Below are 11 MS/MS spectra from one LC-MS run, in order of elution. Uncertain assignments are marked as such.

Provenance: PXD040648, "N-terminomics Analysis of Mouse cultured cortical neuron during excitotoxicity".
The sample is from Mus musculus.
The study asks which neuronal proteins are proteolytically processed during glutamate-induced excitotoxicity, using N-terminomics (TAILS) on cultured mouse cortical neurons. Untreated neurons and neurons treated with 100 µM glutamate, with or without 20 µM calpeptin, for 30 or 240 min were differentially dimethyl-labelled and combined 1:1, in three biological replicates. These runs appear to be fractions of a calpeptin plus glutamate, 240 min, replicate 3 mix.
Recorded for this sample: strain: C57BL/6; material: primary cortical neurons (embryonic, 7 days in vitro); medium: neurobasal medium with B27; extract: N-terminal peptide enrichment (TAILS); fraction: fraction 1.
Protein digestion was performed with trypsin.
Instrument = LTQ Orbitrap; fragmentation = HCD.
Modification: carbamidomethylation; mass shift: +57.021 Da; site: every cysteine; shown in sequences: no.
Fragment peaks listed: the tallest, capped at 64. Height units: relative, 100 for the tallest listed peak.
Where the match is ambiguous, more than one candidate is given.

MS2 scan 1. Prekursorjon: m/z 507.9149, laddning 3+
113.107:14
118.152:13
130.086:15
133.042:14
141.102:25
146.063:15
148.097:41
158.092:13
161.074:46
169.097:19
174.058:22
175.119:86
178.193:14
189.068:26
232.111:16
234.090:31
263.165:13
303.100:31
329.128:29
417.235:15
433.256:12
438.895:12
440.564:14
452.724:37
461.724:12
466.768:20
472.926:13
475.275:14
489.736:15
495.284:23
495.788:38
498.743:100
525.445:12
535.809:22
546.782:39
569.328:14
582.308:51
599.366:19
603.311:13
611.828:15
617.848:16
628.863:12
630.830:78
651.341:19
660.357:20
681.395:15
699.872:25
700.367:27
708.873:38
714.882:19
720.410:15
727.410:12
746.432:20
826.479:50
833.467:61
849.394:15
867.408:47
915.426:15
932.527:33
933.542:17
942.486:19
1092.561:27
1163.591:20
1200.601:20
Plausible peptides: {"CTPACVSFGPK[Dimethyl]NR": "85%", "none of these": "15%"}
Elemental formula: C64H104N20O19S2 | Calculated mass: 1520.7228 Da | Error: +0.0 ppm | Bond coverage: 8 of 12
Peak assignments:
ion	m/z
a1	133.042
y1-NH3	158.092
y1	175.119
a2	234.090
y4-NH3(2+)	263.165
int PAC	329.128
y7(2+)	417.235
y8(2+)	466.768
y9(2+)	546.782
y10(2+)	582.308
y5	599.366
y11(2+)	630.830
y6	746.432
y7	833.467
y8	932.527
y9	1092.561
y10	1163.591

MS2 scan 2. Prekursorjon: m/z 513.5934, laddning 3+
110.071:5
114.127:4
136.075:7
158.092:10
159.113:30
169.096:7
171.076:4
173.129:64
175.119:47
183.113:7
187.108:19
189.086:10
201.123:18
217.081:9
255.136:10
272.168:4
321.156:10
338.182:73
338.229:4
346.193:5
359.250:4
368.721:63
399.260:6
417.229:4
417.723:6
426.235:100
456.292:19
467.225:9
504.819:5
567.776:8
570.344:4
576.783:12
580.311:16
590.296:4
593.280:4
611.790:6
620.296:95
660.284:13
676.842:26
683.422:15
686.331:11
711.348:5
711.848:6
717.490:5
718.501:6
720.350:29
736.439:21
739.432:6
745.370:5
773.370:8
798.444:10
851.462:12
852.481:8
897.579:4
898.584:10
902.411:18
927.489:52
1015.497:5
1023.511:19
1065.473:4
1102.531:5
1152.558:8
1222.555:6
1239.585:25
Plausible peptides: {"VSISEGDDK[Dimethyl]IEYR": "90%"}
Elemental formula: C66H107N17O25 | Calculated mass: 1537.7624 Da | Error: -2.6 ppm | Bond coverage: 11 of 12
Peak assignments:
ion	m/z
imm Y	136.075
y1-NH3	158.092
a2	159.113
b2-H2O	169.096
int SI-CO	173.129
y1	175.119
int SI-H2O	183.113
b2	187.108
int SE-CO	189.086
int SI	201.123
int SE	217.081
y2-NH3	321.156
y2	338.182
y5(2+)	368.721
int K[Dimethyl]IE	399.260
y6-H2O(2+)	417.229
y6-NH3(2+)	417.723
y6(2+)	426.235
y3	467.225
y9-H2O(2+)	567.776
y9(2+)	576.783
y4	580.311
y10(2+)	620.296
y11(2+)	676.842
y12-H2O(2+)	711.348
y12-NH3(2+)	711.848
y12(2+)	720.350
y5	736.439
y6	851.462
y8	1023.511
y9	1152.558
y10-NH3	1222.555
y10	1239.585

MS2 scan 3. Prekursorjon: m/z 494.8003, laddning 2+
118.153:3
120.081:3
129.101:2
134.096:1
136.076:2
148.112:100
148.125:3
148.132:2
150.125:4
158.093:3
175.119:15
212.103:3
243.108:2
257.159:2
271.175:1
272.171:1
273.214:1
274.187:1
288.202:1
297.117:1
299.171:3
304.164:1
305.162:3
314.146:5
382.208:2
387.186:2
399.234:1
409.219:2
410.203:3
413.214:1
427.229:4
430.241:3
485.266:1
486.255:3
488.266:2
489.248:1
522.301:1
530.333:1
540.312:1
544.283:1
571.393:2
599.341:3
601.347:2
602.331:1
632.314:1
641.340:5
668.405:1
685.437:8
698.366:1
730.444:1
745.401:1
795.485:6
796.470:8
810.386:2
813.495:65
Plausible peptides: {"[Dimethyl]-FQNALLVR": "35%", "[Dimethyl]-FQNALIVR": "35%", "[Dimethyl]-FQNAILVR": "20%"}
These differ only by I and L, which have the same mass.
Peak assignments, assuming the first:
ion	m/z
imm F	120.081
a1	148.112
y1-NH3	158.093
y1	175.119
int QN	243.108
y2-NH3	257.159
y2	274.187
int NAL	299.171
b2	304.164
int QNA	314.146
int QNAL	427.229
b4	489.248
y5	571.393
b5	602.331
y6-NH3	668.405
y6	685.437
b7-H2O	796.470
y7	813.495

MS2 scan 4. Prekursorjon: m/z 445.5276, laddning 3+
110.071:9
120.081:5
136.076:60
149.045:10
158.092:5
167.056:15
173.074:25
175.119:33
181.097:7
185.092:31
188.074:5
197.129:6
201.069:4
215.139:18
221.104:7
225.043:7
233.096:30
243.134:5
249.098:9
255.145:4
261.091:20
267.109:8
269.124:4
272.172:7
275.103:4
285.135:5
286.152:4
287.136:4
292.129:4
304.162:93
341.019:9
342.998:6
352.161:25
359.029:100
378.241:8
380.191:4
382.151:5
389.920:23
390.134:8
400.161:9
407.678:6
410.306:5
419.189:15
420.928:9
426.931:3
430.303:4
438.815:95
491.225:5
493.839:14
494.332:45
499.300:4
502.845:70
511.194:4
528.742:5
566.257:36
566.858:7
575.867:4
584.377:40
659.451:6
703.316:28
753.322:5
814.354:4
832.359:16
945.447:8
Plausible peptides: unknown

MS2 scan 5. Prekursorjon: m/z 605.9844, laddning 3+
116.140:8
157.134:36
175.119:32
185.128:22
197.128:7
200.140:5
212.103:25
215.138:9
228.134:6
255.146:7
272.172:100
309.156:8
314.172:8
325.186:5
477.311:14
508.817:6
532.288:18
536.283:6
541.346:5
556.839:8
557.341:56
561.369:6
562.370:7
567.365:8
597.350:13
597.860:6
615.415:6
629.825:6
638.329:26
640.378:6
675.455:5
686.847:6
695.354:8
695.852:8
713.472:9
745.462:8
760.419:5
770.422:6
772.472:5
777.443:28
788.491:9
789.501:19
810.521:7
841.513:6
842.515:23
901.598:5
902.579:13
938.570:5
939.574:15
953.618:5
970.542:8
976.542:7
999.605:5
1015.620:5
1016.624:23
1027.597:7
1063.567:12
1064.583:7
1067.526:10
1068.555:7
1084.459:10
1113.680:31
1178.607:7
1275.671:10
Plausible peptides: {"AIEINPDSAQPYK[Dimethyl]WR": "85%", "none of these": "15%"}
Elemental formula: C83H126N22O24 | Calculated mass: 1814.9315 Da | Error: -0.1 ppm | Bond coverage: 9 of 14
Peak assignments:
ion	m/z
a2	157.134
y1	175.119
b2	185.128
b3	314.172
int INP	325.186
y8(2+)	532.288
y10-NH3(2+)	629.825
y10(2+)	638.329
y11-NH3(2+)	686.847
y11(2+)	695.354
y11(2+) 13C	695.852
y5-NH3	760.419
y5	777.443
y7	976.542
y8	1063.567
y9	1178.607
y10	1275.671

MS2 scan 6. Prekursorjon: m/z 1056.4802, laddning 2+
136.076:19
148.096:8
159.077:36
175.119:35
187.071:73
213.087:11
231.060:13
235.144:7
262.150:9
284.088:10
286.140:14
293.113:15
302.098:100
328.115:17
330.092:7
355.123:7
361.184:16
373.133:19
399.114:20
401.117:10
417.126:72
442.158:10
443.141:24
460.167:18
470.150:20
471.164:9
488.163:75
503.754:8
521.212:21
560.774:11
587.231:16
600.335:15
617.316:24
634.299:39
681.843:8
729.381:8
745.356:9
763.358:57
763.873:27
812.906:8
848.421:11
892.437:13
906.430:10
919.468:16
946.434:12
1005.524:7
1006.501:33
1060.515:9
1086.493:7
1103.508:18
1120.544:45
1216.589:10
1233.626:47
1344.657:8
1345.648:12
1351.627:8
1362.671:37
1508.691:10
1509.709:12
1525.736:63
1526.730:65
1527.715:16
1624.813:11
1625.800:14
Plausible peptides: {"DADDAVYELNSK[Dimethyl]ELCGER": "90%"}
Elemental formula: C87H138N24O35S | Calculated mass: 2110.9477 Da | Error: -0.9 ppm | Bond coverage: 14 of 17
Peak assignments:
ion	m/z
imm Y	136.076
a2	159.077
y1	175.119
b2	187.071
int DD	231.060
b3-H2O	284.088
int DAV	286.140
int YE	293.113
b3	302.098
y3	361.184
int ADDA	373.133
b4-H2O	399.114
b4	417.126
a5	460.167
b5-H2O	470.150
b5	488.163
y4	521.212
y9(2+)	560.774
b6	587.231
y10(2+)	617.316
y5	634.299
y11(2+)	681.843
y13(2+)	812.906
y14(2+)	848.421
y7	919.468
y8	1006.501
y9-NH3	1103.508
y9	1120.544
y10-NH3	1216.589
y10	1233.626
y11-H2O	1344.657
y11-NH3	1345.648
y11	1362.671
y12	1525.736
y12 13C	1526.730
y13	1624.813

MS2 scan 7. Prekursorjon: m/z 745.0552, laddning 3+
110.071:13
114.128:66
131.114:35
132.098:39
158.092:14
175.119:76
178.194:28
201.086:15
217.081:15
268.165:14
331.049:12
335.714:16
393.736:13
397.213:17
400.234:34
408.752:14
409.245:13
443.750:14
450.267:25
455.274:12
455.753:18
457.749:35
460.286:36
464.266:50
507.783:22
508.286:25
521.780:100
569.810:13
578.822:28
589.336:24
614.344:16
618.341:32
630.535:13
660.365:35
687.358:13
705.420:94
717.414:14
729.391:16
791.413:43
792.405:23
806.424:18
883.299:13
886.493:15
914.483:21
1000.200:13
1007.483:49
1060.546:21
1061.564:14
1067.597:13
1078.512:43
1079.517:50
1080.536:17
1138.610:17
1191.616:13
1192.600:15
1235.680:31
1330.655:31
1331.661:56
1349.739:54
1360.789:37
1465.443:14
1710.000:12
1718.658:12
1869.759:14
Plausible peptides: {"DQK[Dimethyl]K[Dimethyl]TQEQLASEMAELTAR": "80%", "none of these": "20%"}
Peak assignments:
ion	m/z
y1-NH3	158.092
y1	175.119
b7(2+)	457.749
y4	460.286
b8(2+)	521.780
b9-NH3(2+)	569.810
y5	589.336
y6	660.365
y7	791.413
a7	886.493
b7	914.483
y9	1007.483
y10	1078.512
y10 13C	1079.517
b9-NH3	1138.610
y11	1191.616

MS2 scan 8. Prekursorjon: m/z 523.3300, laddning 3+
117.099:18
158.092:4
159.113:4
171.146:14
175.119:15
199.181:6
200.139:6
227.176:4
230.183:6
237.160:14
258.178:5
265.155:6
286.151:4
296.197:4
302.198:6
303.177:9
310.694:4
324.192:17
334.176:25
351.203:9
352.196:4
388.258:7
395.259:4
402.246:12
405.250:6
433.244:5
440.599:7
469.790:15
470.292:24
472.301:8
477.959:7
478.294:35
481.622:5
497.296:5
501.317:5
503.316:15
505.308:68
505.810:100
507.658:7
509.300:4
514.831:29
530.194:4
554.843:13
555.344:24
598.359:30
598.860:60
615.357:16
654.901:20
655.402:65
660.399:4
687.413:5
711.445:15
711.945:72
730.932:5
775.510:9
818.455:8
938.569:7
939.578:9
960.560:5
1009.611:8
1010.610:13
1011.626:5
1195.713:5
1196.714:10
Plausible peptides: {"[Dimethyl:2H(4)]-NLLSVAYK[Dimethyl:2H(4)]NVVGAR": "90%"}
Elemental formula: C71H114[2H]8N20O19 | Calculated mass: 1566.9697 Da | Error: -1.0 ppm | Bond coverage: 12 of 13
Peak assignments:
ion	m/z
y1-NH3	158.092
y1	175.119
y3-NH3	286.151
y3	303.177
int VAY	334.176
y7(2+)	388.258
int AYK[Dimethyl:2H(4)]	395.259
y4	402.246
y8(2+)	469.790
y5	501.317
y9(2+)	505.308
int AYK[Dimethyl:2H(4)]N	509.300
y10(2+)	554.843
y11(2+)	598.359
y6	615.357
y12(2+)	654.901
y13(2+)	711.445
y7	775.510
y8	938.569
y9	1009.611
y11	1195.713

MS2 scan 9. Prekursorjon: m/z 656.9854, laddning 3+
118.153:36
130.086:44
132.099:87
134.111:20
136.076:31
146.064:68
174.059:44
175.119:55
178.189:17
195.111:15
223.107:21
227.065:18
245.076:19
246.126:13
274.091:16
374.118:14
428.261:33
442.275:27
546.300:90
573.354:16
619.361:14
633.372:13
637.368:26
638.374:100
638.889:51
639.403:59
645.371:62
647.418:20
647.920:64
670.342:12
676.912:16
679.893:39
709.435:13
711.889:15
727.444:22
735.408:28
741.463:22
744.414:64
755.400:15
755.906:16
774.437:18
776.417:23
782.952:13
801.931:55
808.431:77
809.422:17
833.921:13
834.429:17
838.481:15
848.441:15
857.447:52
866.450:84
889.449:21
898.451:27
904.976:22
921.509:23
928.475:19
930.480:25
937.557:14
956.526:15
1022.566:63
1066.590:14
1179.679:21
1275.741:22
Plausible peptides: {"M[Oxidation]EDDGQPRTLYVGNLSR picked at isotope +2": "90%"}
Elemental formula: C81H131N25O30S | Calculated mass: 1965.9214 Da | Bond coverage: 6 of 16
Peak assignments:
ion	m/z
imm Y	136.076
y1	175.119
y5	546.300
y6	645.371
y7	808.431
y8	921.509
y9	1022.566

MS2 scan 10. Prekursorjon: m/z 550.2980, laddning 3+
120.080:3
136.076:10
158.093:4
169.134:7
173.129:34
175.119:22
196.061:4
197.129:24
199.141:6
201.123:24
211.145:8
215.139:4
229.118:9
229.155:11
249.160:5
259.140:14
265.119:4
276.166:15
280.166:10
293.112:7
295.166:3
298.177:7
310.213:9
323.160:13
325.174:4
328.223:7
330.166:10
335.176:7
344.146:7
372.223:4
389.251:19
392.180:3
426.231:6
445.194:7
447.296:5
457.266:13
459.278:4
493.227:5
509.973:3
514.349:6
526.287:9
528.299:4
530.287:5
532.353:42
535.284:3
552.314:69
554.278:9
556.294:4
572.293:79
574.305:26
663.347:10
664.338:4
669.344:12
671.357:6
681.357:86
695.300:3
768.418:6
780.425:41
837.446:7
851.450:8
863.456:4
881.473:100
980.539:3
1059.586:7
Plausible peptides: no reliable match

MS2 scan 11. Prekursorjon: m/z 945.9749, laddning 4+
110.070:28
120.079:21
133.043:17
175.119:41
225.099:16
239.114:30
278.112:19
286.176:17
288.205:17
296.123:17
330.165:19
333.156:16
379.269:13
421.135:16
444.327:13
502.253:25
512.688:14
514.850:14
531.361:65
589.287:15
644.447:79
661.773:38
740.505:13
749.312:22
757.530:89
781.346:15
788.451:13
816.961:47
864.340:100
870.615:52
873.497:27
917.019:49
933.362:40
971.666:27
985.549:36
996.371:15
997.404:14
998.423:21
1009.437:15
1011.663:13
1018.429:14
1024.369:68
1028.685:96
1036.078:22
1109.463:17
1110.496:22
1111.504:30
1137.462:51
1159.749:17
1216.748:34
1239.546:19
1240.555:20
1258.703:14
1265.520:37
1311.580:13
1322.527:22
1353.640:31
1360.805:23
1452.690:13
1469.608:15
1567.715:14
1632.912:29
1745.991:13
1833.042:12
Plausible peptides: {"K[Dimethyl]ESESCDCLQGFQLTHSLGGGTGSGMGTLLISK[Dimethyl]IR": "90%"}
Elemental formula: C159H266N46O54S3 | Calculated mass: 3779.8645 Da | Error: +1.6 ppm | Bond coverage: 29 of 34
Peak assignments:
ion	m/z
imm H	110.070
imm F	120.079
imm C(cam)	133.043
y1	175.119
int HS	225.099
int TH	239.114
b2	286.176
y2	288.205
int QGF	333.156
y6(2+)	379.269
y3	444.327
b4	502.253
b8(2+)	512.688
y9(2+)	514.850
y4	531.361
b5	589.287
y5	644.447
b11(2+)	661.773
y6-NH3	740.505
b6	749.312
y6	757.530
y16(2+)	788.451
y17(2+)	816.961
b7	864.340
y7	870.615
y18(2+)	873.497
y19(2+)	917.019
y8	971.666
y20(2+)	985.549
b17-H2O(2+)	1009.437
y9-NH3	1011.663
b17(2+)	1018.429
b8	1024.369
y9	1028.685
y21(2+)	1036.078
a9	1109.463
b9	1137.462
y11	1216.748
b23(2+)	1239.546
y25(2+)	1258.703
b10	1265.520
b25(2+)	1311.580
b11	1322.527
y13	1360.805
b12	1469.608
y17	1632.912
y18	1745.991
y19	1833.042